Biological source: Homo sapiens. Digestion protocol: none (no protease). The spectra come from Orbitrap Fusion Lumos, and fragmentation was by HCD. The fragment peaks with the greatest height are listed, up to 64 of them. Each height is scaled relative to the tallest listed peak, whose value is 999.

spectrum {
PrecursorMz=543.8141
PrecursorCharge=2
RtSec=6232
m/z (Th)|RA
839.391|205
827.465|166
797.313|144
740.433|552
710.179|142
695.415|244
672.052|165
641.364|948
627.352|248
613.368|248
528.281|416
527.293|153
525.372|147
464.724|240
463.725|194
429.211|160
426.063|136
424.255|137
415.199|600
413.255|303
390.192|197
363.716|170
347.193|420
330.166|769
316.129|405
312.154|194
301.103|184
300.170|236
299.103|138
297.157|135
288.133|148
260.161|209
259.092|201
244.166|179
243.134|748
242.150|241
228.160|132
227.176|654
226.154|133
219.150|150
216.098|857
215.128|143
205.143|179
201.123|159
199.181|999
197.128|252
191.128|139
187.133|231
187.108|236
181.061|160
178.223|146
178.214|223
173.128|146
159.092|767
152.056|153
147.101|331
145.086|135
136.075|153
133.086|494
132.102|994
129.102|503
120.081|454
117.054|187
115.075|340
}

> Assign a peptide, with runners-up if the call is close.
LLWEVVSQL
Confidence: firm, 99%

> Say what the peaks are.
| m/z | ion |
|---|---|
| 199.18 | a(2) |
| 132.10 | y(1) |
| 641.36 | b(5) |
| 330.17 | y(3)-NH3 |
| 159.09 | imm(W) |
| 243.13 | y(2)-NH3 |
| 227.18 | b(2) |
| 415.20 | internal WEV |
| 740.43 | b(6) |
| 347.19 | y(3) |
| 528.28 | internal LWEV |
| 413.26 | b(3) |
| 613.37 | a(5) |
| 242.15 | y(2)-H2O |
| 260.16 | y(2) |
| 827.47 | b(7) |
| 429.21 | internal LWE |

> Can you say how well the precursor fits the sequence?
+1.4 ppm, based on a calculated m/z of 543.8133.